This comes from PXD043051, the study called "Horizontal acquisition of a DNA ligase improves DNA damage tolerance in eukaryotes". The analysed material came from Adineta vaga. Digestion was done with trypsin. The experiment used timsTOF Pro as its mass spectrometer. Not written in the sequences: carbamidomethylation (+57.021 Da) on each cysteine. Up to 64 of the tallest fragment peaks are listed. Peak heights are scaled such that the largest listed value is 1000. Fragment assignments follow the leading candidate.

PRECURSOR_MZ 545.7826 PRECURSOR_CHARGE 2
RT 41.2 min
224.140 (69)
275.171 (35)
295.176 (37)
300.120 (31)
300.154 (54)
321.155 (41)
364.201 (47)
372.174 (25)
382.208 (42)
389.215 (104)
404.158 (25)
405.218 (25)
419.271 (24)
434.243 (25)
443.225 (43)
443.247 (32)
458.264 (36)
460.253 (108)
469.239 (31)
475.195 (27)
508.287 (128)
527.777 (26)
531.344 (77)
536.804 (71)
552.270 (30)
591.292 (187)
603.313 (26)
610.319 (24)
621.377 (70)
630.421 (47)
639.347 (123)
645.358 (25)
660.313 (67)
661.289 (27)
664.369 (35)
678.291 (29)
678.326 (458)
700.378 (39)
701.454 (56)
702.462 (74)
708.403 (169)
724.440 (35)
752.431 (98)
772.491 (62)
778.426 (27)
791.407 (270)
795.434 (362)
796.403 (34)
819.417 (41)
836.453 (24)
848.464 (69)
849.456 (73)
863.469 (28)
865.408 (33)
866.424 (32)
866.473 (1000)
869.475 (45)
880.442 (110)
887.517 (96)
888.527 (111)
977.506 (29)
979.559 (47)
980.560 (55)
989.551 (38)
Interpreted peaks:
y3	275.171
b3	300.154
y4	389.215
int SMAN	404.158
y5-NH3	443.225
y5	460.253
y6	591.292
y7-H2O	660.313
y7-NH3	661.289
y7	678.326
y8	791.407
ID: EGLLSMANAGK
Reliability: 0.99
Molecular formula: C45H79N13O16S | Calculated mass: 1089.5488 Da | Error: +1.7 ppm | Cleavages seen: 6 of 10 | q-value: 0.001 | Order not fixed by the main ion series: E1-L3, A9-K11